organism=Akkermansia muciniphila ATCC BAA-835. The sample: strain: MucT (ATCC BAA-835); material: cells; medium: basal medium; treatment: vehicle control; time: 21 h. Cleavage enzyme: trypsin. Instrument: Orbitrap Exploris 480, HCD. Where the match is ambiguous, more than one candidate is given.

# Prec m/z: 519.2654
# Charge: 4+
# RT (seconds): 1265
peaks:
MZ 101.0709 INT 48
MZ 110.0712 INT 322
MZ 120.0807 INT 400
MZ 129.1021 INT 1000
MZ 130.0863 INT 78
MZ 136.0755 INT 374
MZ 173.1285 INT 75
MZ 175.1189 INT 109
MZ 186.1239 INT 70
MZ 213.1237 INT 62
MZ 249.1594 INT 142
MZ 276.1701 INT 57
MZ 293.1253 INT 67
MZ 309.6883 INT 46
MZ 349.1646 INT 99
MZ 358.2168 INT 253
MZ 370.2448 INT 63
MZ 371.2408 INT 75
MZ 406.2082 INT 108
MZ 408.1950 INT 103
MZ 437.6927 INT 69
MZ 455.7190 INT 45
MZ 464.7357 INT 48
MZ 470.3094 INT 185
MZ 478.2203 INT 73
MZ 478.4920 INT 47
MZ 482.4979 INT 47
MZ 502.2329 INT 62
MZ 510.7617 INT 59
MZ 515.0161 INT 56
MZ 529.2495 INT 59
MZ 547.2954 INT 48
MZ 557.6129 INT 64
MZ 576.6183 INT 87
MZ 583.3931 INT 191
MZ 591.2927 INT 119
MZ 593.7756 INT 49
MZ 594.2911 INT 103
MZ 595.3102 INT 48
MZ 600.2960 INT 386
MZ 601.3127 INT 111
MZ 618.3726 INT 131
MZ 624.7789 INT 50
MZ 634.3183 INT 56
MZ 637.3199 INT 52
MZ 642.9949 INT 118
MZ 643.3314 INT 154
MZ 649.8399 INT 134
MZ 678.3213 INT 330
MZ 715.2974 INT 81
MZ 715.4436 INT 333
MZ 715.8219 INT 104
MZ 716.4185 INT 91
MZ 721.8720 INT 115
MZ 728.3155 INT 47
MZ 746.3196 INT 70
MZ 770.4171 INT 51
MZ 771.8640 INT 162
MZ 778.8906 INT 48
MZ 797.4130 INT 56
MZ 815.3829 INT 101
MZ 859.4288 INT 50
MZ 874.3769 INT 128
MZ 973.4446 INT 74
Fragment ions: 175.1189 -> y1; 349.1646 -> y2; 591.2927 -> y4; 678.3213 -> y5; 815.3829 -> y6; 408.1950 -> y6^2; 464.7357 -> y7^2; 593.7756 -> y9^2; 771.8640 -> y12^2; 557.6129 -> y13^3; 576.6183 -> y14^3; 600.2960 -> y15^3; 642.9949 -> y16^3; 482.4979 -> y16^4; 276.1701 -> b2; 370.2448 -> int(AGKI); 110.0712 -> imm. H; 120.0807 -> imm. F; 643.3314 -> y16^3+i
Top hit: FKAGKINEEELHSLEC(pam)R
Assignment confidence: 0.90
Modified residues: propionamide on C16; Elemental formula: C89H144N26O29S; Share of listed intensity explained: 35%; Bonds covered: 12 of 16; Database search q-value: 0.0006; Protein: Dihydroxy-acid dehydratase (ilvD, B2UR52); Taxon: Akkermansia muciniphila; Stretches of unproven order: I6-E8, L14-E15